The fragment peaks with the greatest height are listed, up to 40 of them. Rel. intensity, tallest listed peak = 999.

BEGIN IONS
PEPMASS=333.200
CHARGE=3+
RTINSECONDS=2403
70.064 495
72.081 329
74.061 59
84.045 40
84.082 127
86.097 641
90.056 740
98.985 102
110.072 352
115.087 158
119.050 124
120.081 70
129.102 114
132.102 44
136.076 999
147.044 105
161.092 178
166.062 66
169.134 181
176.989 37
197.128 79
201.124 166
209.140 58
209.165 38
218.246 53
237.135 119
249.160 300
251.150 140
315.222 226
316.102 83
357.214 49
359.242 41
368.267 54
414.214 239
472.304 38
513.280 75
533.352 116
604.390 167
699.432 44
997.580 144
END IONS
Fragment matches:
90.056  y(1)
161.092  y(2)
357.214  y(4)
414.214  b(3)
513.280  b(4)
249.160  a(2)
997.580  precursor
169.134  PV-CO internal
197.128  PV internal
209.140  HV-CO internal
237.135  HV internal
251.150  IH internal
70.064  immonium P
72.081  immonium V
84.082  immonium K-NH3
86.097  immonium L/I
110.072  immonium H
136.076  immonium Y
Candidate: YIHVKPVAA (prob. 0.99)
Mods: none
Calculated mass: 996.5757 Da
Explained intensity: 73%
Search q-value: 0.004
Protein: Replication factor C subunit 1 (RFC1, P35251)
Protein's organism: Homo sapiens
Residues whose order the peaks leave open: Y1-H3, P6-V7

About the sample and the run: Sample from Homo sapiens. Sample conditions: extract: MHC class I immunoprecipitated peptides. The analysis was done without digesting the sample with a protease. Which instrument? orbitrap.